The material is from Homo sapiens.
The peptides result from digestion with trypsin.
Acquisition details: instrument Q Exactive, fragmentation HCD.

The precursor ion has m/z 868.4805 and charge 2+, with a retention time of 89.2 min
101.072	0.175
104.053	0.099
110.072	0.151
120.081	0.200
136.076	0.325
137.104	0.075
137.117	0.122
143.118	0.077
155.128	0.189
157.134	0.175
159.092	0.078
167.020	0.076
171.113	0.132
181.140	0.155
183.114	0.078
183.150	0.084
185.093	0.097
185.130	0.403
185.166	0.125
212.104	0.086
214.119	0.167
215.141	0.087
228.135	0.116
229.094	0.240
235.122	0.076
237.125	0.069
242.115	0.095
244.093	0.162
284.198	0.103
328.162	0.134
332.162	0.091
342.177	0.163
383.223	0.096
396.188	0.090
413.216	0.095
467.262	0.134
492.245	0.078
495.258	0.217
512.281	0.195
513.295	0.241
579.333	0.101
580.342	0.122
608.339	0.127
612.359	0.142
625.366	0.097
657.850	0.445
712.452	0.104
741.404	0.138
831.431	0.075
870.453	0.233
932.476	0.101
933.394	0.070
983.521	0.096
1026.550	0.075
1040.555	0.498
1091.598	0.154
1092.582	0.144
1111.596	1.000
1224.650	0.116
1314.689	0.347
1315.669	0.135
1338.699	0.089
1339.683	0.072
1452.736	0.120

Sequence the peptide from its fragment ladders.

With a charge of 2+, the precursor at m/z 868.4805 amounts to 1734.946 Da as a neutral molecule.

y series, read from the C-terminus, starting from water plus a proton (19.018):
y1 155.128: +136.110 = K(+8.01)
y? 513.295: +358.167 = a gap, not read here
y? 612.359: +99.064 = V
y? 741.404: +129.045 = E
y? 870.453: +129.049 = E
y? 983.521: +113.068 = L/I
y? 1040.555: +57.034 = G
y? 1111.596: +71.041 = A
Remainder from the last y ion to MH+: 624.36 = a gap, not read here

Reading the b ions from the N-terminus, with a proton (1.007) as the start:
b2 185.130: +184.123 = possibly A + L/I (order not shown)
b3 284.198: +99.068 = V
b5 512.281: +228.083 = possibly M + P, or N + N (order not shown)
b6 625.366: +113.085 = L/I

Partial sequence: [gap 184.123]V[gap 228.083]LAGLEEV[gap 358.167]K(+8.01). Leu and Ile weigh the same, so both are written L.

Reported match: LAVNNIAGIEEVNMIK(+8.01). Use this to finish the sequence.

184.123 = LA (calculated 184.121)
228.083 = NN (calculated 228.086)
358.167 = NMI (calculated 358.167)
Calculated mass 1734.943 Da; observed 1734.946 Da.

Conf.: secure
What each peak is:
ion	m/z
y10	1111.596
y9	1040.555
b2	185.130
y4	513.295
internal-NN	229.094
y7	870.453
b5-17	495.258
b5	512.281
y1	155.128
a2	157.134
internal-VN	214.119
internal-NNI	342.177
y5	612.359
y6	741.404
internal-VNN	328.162
internal-AV	171.113
b6-17	608.339
y1-18	137.117
y13	1452.736
internal-NI	228.135
b3	284.198
M immonium	104.053
b6	625.366
y8	983.521
internal-NNIA	413.216
y12	1338.699
internal-AV-28	143.118